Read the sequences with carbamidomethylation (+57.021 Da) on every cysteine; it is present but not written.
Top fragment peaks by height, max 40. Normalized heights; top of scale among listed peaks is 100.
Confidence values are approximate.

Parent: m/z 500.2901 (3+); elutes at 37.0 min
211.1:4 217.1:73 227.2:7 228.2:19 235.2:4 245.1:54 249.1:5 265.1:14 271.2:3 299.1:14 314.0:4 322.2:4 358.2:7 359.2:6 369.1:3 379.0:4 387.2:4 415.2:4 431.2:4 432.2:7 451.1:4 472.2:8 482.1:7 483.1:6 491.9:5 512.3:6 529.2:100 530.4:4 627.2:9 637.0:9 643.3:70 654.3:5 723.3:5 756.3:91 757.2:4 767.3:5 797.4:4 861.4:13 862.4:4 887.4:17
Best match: LIAINIPHPHVM(ox)K [fairly high, 90%]
Modifications: oxidation on M12
Formula: C69H115N19O16S
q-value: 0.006
Protein match: AB hydrolase superfamily protein YfhM (yfhM, O31581)
Location: 123-135
Measured neutral mass: 1497.848 Da
Residues whose order the peaks leave open: A3-I6, P7-H8, P9-K13
Peak annotations:
227.2  b2
431.2  y7++
627.2  y5
637.0  y11++
861.4  y7
862.4  y7 iso1

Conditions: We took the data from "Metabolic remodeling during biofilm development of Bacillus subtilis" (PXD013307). The biological material was derived from Bacillus subtilis subsp. subtilis NCIB 3610 = ATCC 6051 = DSM 10. Sample conditions: strain: NCIB 3610; material: pellicle biofilm cells; time: 28 h. The digest was prepared with trypsin. These are HCD spectra. Low-resolution MS/MS; allow 0.5 m/z on fragment masses.